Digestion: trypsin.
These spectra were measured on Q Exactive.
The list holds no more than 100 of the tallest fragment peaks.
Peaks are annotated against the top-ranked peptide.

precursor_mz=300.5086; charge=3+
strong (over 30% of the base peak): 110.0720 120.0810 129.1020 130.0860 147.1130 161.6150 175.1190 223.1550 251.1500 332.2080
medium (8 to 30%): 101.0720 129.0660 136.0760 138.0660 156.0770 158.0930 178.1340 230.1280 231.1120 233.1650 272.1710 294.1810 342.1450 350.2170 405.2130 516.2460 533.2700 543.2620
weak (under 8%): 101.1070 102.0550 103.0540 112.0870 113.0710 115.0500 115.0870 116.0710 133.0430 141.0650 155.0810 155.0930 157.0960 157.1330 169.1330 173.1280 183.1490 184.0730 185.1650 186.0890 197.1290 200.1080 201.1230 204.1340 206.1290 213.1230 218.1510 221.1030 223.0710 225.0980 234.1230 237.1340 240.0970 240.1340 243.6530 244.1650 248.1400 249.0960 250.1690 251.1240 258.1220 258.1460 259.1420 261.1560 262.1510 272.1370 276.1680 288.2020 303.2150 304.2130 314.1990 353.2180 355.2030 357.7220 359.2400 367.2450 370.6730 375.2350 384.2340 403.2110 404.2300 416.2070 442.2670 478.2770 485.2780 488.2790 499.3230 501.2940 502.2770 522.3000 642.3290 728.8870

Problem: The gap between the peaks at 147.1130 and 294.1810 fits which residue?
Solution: Measured gap 147.0680 versus residue mass 147.0684: a match to phenylalanine (F).

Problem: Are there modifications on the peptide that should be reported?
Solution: No, none.

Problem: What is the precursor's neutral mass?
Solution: It comes to 898.504 Da, via (m/z − 1.00728) × 3.

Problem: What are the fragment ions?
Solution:
147.11  y1
294.18  y2
251.15  b2
350.22  b3
478.28  b4
129.10  y1-18
130.09  y1-17
276.17  y2-18
404.23  y3-18
405.21  y3-17
533.27  y4-17
332.21  b3-18
223.16  a2
101.07  imm. Q
101.11  imm. K
110.07  imm. H
120.08  imm. F

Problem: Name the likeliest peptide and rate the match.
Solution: HLVQQFK
Assignment confidence: very high, 98%
Alternative assignments: n/a

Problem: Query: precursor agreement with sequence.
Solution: Against the calculated m/z of 300.5081, the error is +1.6 ppm.

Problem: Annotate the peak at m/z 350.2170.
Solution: m/z 350.2170: b3, the first 3 residues (HLV), charge 1+.

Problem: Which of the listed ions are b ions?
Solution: b2, b3 and b4.